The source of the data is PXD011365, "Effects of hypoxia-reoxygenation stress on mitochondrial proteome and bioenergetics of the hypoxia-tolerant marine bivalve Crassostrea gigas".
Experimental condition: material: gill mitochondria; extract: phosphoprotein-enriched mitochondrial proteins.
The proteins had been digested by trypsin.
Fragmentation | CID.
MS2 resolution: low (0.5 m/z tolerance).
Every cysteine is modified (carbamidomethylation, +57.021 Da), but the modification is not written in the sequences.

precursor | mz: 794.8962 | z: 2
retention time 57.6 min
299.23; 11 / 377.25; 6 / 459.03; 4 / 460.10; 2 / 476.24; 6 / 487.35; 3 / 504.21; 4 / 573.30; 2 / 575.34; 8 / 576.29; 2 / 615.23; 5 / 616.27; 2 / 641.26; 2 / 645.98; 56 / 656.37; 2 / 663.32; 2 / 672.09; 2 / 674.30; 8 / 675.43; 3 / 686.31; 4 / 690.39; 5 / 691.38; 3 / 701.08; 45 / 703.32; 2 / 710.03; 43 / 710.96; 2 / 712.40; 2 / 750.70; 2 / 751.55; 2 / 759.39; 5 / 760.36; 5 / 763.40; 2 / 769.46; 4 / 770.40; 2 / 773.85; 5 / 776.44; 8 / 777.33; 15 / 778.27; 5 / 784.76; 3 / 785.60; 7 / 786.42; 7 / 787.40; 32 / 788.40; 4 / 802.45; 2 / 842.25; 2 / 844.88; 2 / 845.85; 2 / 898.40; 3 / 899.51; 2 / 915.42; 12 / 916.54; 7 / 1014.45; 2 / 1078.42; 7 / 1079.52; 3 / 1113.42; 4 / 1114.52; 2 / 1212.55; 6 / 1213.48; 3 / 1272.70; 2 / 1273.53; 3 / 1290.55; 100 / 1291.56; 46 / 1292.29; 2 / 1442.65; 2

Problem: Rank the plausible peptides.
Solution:
#1 AVQPDYQPDVVTEK	confident, 99%

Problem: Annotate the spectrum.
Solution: b3 = 299.23; y3 = 377.25; y4 = 476.24; y5 = 575.34; y5 isotope = 576.29; y11²⁺ = 645.98; b6-H2O = 656.37; b6 = 674.30; b6 isotope = 675.43; y6 = 690.39; y6 isotope = 691.38; y12-H2O²⁺ = 701.08; y12²⁺ = 710.03; y13²⁺ = 759.39; y7-H2O = 769.46; y7 = 787.40; y7 isotope = 788.40; b7 = 802.45; y8-NH3 = 898.40; y8 = 915.42; y8 isotope = 916.54; b9 = 1014.45; y9 = 1078.42; y9 isotope = 1079.52; b10 = 1113.42; b10 isotope = 1114.52; b11 = 1212.55; b11 isotope = 1213.48; y11-NH3 = 1273.53; y11 = 1290.55; y11 isotope = 1291.56; b13 = 1442.65

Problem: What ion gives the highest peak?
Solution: The ion observed at m/z 1290.55 is y11. It represents the last 11 residues (PDYQPDVVTEK), charge 1+.

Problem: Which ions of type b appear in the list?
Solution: b3, b6, b7, b9, b10, b11 and b13.